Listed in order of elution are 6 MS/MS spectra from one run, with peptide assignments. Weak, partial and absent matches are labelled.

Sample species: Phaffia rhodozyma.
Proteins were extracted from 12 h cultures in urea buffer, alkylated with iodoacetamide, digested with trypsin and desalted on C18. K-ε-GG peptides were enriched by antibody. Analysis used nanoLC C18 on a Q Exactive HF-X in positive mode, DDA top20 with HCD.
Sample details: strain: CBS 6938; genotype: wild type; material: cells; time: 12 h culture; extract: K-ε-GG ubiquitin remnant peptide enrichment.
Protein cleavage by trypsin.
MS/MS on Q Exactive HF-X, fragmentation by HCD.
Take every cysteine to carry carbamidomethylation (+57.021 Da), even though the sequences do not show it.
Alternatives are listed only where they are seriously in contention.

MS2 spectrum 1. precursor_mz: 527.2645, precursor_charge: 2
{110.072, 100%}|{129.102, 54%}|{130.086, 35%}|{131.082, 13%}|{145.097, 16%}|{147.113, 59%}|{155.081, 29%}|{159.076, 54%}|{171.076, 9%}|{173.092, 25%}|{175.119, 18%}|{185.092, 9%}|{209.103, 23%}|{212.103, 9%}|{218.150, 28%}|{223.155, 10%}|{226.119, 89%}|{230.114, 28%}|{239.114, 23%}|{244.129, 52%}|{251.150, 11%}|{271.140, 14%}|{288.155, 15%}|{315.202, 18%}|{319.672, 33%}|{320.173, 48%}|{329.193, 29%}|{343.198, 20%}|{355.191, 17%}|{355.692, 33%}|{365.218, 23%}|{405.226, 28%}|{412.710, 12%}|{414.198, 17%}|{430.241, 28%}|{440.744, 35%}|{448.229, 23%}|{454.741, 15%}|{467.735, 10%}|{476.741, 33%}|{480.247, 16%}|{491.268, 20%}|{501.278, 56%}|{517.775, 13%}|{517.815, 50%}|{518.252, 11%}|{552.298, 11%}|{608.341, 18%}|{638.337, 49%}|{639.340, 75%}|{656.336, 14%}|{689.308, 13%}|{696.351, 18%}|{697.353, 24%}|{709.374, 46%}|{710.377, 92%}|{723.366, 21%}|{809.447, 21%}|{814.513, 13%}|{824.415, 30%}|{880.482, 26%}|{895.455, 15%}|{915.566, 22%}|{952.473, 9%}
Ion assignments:
- 147.113: y1 +K
- 218.150: y2 +A
- 365.218: y3 +F
- 480.247: y4 +D
- 608.341: y5 +K
- 723.366: y6 +D
- 824.415: y7 +T
- 412.710: y7++
- 895.455: y8 +A
- 448.229: y8++
- 952.473: y9 +G
- 476.741: y9++
- 159.076: b2 +TG
- 230.114: b3 +A
- 689.308: b7
- 129.102: y1-H2O
- 130.086: y1-NH3
- 467.735: y9-H2O++
- 212.103: b3-H2O
- 131.082: a2
Ranking: {"TGATDKDFAK": 0.99}
Error: +0.6 ppm
Cleavages seen: 9 of 9
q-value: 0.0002
Protein match: ubiquitinyl hydrolase 1 (A0A0F7SHM3)
Precursor neutral mass: 1052.514 Da
Residues whose order the peaks leave open: none

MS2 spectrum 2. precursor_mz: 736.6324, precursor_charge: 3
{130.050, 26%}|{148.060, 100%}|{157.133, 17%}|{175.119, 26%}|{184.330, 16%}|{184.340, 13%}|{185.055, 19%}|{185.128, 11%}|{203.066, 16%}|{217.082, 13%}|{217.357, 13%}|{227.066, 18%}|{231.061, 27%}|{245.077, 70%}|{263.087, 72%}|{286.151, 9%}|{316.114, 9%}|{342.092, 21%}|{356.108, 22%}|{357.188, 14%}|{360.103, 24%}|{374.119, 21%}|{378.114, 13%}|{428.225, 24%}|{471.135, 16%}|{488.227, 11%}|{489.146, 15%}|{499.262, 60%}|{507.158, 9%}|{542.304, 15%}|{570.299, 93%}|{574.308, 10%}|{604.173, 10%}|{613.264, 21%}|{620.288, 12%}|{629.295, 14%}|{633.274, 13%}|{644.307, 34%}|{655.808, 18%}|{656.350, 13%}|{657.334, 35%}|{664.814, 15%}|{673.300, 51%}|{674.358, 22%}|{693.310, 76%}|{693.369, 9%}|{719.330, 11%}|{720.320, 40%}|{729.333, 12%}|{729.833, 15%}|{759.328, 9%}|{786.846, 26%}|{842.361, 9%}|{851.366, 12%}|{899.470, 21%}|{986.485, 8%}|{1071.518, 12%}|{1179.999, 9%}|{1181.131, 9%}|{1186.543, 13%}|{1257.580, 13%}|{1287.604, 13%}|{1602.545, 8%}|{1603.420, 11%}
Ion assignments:
- 148.060: y1 +E
- 263.087: y2 +D
- 378.114: y3 +D
- 507.158: y4 +E
- 286.151: b2 +RE
- 357.188: b3 +A
- 428.225: b4 +A
- 499.262: b5 +A
- 570.299: b6 +A
- 657.334: b7 +S
- 899.470: b8 +K(+114.04)
- 1071.518: b10 +GD
- 1186.543: b11 +D
- 1257.580: b12 +A
- 629.295: b12++
- 664.814: b13++ +A
- 729.333: b14++ +E
- 786.846: b15++ +D
- 851.366: b16++ +E
- 130.050: y1-H2O
- 245.077: y2-H2O
- 360.103: y3-H2O
- 489.146: y4-H2O
- 620.288: b12-H2O++
- 655.808: b13-H2O++
- 842.361: b16-H2O++
- 542.304: a6
- 203.066: DD-CO internal
- 231.061: DD internal
- 316.114: AED internal
- 356.108: EDE-H2O internal
- 374.119: EDE internal
- 729.833: b14++ iso1
Ranking: {"REAAAASK(+114.04)GDDAAEDEEDDE": 0.99}
Error: +0.9 ppm
Cleavages seen: 17 of 19
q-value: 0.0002
Protein match: 40s ribosomal protein s9 (A0A0F7SN08)
Precursor neutral mass: 2206.875 Da
Residues whose order the peaks leave open: R1-E2, G9-D10

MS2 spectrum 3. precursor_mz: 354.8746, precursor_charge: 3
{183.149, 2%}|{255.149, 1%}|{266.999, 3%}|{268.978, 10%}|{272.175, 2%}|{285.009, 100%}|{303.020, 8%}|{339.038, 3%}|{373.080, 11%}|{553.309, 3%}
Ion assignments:
- 553.309: y5
- 272.175: a2
Ranking: {"WIPLPAHTK": 0.60}
Precursor neutral mass: 1061.602 Da

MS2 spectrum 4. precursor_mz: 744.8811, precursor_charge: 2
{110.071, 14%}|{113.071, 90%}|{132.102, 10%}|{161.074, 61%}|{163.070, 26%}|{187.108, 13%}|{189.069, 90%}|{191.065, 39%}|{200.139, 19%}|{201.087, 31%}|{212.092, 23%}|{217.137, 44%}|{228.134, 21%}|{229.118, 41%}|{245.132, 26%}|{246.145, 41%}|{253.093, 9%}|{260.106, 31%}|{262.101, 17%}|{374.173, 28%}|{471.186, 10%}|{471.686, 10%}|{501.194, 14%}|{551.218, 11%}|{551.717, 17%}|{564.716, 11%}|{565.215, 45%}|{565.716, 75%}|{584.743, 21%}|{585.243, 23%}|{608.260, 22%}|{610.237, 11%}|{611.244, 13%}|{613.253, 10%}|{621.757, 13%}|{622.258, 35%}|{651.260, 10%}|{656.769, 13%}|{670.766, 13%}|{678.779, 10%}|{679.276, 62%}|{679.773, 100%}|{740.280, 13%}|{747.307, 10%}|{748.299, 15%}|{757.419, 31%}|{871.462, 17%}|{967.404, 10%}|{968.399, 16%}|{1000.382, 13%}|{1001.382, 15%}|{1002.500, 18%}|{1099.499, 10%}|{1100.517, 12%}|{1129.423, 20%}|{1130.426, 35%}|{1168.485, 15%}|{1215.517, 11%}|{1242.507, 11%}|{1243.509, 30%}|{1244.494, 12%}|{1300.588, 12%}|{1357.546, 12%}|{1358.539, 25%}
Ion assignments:
- 757.419: y6
- 871.462: y7 +N
- 1002.500: y8 +M
- 245.132: b2 +MI
- 374.173: b3 +E
- 200.139: y2-H2O
- 217.137: a2
Ranking: {"MIEIMNPAEK(+114.04)AK": 0.60, "MIEIMNPAEKAK(+114.04)": 0.30}
Protein match: DUF7330 domain-containing protein (A0A0F7SHC5)
Precursor neutral mass: 1487.748 Da

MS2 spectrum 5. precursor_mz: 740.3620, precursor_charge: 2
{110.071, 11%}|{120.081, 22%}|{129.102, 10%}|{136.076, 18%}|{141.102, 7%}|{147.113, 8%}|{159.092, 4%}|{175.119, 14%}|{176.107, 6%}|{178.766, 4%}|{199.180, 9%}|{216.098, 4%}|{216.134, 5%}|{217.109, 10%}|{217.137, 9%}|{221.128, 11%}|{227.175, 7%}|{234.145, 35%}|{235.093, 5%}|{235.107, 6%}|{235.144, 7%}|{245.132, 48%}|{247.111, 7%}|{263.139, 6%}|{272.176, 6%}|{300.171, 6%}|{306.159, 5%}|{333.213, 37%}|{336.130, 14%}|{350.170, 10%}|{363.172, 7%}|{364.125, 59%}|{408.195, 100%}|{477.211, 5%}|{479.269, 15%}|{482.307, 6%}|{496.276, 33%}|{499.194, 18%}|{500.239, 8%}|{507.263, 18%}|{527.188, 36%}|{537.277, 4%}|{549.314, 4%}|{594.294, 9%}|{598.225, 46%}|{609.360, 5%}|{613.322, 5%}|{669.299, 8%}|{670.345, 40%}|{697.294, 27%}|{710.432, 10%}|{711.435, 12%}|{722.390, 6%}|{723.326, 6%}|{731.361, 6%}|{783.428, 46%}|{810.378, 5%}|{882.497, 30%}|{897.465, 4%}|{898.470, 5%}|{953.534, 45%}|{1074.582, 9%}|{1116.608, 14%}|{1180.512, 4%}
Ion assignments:
- 175.119: y1 +R
- 306.159: y2 +M
- 500.239: y4 +GH
- 613.322: y5 +L
- 670.345: y6 +G
- 783.428: y7 +L
- 882.497: y8 +V
- 953.534: y9 +A
- 1116.608: y10 +Y
- 364.125: b3 +(-17.03)-QDH
- 527.188: b4 +Y
- 598.225: b5 +A
- 697.294: b6 +V
- 810.378: b7 +L
- 336.130: a3
- 499.194: a4
- 669.299: a6
- 731.361: prec-H2O++
- 235.107: YA internal
- 110.071: immonium H
- 136.076: immonium Y
Ranking: {"(-17.03)-QDHYAVLGLGHMR": 0.99}
Error: +0.4 ppm
Cleavages seen: 9 of 12
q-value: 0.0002
Protein match: Zuotin and related molecular chaperones (DnaJ superfamily), contains DNA-binding domains (A0A0F7SL72)
Precursor neutral mass: 1478.709 Da
Residues whose order the peaks leave open: Q1-H3, G10-H11

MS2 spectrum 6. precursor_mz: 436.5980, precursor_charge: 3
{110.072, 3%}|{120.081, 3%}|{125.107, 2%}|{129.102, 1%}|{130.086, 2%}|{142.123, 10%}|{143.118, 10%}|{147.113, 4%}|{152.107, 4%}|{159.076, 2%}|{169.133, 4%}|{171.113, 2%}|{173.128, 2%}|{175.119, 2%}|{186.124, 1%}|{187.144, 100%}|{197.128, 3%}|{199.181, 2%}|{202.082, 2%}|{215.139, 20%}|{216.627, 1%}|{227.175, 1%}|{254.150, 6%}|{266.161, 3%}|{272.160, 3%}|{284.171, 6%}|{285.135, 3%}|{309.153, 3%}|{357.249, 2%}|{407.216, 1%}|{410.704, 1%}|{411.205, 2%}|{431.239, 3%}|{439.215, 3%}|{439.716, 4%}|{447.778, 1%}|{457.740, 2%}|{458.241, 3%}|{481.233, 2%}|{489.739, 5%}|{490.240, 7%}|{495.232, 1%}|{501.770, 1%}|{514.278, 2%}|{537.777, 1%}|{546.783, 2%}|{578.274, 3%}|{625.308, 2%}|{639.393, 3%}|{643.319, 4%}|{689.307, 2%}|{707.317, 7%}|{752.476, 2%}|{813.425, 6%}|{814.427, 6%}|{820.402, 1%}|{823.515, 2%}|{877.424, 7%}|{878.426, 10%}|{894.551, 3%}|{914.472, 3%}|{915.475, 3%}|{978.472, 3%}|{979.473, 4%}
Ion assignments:
- 175.119: y1 +R
- 639.393: y5
- 752.476: y6 +I
- 823.515: y7 +A
- 894.551: y8 +A
- 447.778: y8++
- 173.128: a2
- 110.072: immonium H
Ranking: {"LSNVAAITHIIR": 0.90}
Error: +0.0 ppm
Cleavages seen: 5 of 11
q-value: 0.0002
Protein match: Endoplasmic reticulum ca-transporting P-type atpase (A0A0F7SXL9)
Precursor neutral mass: 1306.772 Da
Residues whose order the peaks leave open: L1-V4, T8-I11
Probable second peptide in the scan: TILTGIEM(+15.99)FHK [z=3] - y1 147.113, b2 215.139, y2 284.171, y3 431.239, y4 578.274, y5 707.317, y6 820.402, y7 877.424, y8 978.472